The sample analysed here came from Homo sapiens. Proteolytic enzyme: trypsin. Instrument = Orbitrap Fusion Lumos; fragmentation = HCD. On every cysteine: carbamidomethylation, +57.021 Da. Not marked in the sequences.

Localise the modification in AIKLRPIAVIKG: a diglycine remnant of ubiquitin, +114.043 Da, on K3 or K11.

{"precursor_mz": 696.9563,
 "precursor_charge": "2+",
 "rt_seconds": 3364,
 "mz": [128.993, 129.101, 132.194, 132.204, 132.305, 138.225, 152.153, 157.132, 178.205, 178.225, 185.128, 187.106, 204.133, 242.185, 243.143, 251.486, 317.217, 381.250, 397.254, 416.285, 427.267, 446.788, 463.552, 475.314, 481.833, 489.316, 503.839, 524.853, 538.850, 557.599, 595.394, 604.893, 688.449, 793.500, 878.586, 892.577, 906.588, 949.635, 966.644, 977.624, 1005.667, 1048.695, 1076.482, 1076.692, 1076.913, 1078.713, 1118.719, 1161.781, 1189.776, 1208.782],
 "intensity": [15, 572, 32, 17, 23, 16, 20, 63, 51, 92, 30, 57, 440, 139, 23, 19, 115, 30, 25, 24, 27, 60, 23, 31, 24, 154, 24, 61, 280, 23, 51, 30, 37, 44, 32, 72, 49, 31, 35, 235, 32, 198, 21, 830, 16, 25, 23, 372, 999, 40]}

The modification resides on K3; written in full, AIK[+114.0429]LRPIAVIKG. y2 at 204.133, b9 at 1076.692 and b10 at 1189.776: consistent with K3, not with K11.

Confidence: 99%
Matched peaks: 157.132 [a2], 185.128 [b2], 187.106 [y2-NH3], 204.133 [y2], 242.185 [internal IK], 317.217 [y3], 381.250 [internal PIAV], 397.254 [b6^2+], 416.285 [y4], 427.267 [b3], 475.314 [y9-NH3^2+], 489.316 [b8^2+], 538.850 [b9^2+], 595.394 [b10^2+], 604.893 [y10^2+], 793.500 [b6], 878.586 [a7], 906.588 [b7], 949.635 [a8], 966.644 [y9], 977.624 [b8], 1048.695 [a9], 1076.692 [b9], 1161.781 [a10], 1189.776 [b10], 1208.782 [y10]